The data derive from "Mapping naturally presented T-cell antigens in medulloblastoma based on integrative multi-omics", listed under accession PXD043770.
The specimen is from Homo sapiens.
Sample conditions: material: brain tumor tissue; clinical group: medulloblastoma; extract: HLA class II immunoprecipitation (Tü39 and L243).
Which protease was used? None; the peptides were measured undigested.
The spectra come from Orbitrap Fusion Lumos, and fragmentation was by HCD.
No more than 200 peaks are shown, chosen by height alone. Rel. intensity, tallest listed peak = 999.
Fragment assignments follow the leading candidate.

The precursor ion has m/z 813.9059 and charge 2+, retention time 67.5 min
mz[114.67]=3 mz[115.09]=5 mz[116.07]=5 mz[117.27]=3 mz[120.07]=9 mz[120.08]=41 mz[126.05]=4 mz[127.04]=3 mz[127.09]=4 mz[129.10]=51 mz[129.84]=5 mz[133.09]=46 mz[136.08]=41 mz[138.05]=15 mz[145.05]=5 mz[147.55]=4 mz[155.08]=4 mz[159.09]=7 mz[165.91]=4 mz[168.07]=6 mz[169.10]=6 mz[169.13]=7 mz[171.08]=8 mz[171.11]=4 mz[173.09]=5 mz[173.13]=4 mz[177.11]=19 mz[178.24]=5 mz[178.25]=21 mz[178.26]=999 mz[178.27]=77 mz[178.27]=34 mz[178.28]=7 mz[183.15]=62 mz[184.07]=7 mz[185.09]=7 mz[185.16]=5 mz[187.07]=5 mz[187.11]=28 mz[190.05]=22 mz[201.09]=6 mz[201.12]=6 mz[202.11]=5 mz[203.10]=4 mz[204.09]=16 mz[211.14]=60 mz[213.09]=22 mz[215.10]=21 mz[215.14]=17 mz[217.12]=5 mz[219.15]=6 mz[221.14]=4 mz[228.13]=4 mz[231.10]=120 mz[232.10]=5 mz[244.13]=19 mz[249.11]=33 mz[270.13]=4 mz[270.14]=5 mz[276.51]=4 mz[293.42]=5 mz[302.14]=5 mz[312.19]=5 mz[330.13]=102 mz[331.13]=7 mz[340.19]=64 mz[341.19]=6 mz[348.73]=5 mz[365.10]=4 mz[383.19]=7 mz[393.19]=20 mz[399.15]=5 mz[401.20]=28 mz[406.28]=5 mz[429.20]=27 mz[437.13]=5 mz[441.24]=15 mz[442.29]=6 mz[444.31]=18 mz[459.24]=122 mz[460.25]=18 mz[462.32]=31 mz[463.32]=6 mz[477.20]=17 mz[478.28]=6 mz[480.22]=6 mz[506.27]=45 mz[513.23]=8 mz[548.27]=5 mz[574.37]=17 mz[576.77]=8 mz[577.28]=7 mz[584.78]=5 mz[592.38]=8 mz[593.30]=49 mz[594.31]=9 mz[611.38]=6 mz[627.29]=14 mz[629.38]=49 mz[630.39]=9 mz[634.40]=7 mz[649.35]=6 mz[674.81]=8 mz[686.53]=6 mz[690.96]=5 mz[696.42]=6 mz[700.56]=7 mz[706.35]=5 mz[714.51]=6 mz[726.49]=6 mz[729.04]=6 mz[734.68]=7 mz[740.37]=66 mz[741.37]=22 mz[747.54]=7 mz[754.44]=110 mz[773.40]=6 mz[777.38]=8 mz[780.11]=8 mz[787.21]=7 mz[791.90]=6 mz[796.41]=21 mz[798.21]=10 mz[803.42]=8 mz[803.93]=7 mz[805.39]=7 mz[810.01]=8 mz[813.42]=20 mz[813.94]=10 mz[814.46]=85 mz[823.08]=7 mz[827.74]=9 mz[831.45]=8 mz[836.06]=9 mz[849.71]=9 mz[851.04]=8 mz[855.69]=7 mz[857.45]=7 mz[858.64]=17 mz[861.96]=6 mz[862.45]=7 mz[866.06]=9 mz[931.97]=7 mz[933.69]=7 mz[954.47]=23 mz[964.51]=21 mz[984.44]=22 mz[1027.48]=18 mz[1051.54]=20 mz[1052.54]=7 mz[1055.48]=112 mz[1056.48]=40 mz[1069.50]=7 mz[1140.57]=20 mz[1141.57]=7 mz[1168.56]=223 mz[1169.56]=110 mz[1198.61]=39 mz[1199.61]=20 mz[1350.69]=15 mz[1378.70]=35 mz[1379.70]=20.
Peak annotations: y1 (120.07) | y2 (249.11) | y4 (459.24) | y9 (964.51) | y10 (1051.54) | y11 (1198.61) | b2 (215.10) | b3 (330.13) | b4 (429.20) | b9 (984.44) | b10 (1055.48) | b11 (1168.56) | b11++ (584.78) | b13 (1378.70) | y2-H2O (231.10) | y4-H2O (441.24) | a2 (187.11) | a3 (302.14) | a4 (401.20) | a10 (1027.48) | a11 (1140.57) | prec-NH3++ (805.39) | internal-PIE (340.19) | internal-PSHA (393.19) | internal-DDVF (477.20) | internal-PSHAI (506.27) | imm F (120.08) | y2-H2O iso1 (232.10) | b3 iso1 (331.13) | internal-PIE iso1 (341.19) | y4 iso1 (460.25) | y10 iso1 (1052.54) | b10 iso1 (1056.48) | a11 iso1 (1141.57) | b11 iso1 (1169.56) | y11 iso1 (1199.61) | b13 iso1 (1379.70)
Best match: VDDVFSPSHAIPIET [very strong, 99%]
Mods: none | Elemental formula: C73H111N17O25 | Cleavages seen: 10 of 14 | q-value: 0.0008 | Protein match: Phospholipase ABHD3 (ABHD3, Q8WU67) | Position in protein: 344-358 | Observed mass: 1625.797 Da | Stretches of unproven order: V1-D2, P7-H9, P12-I13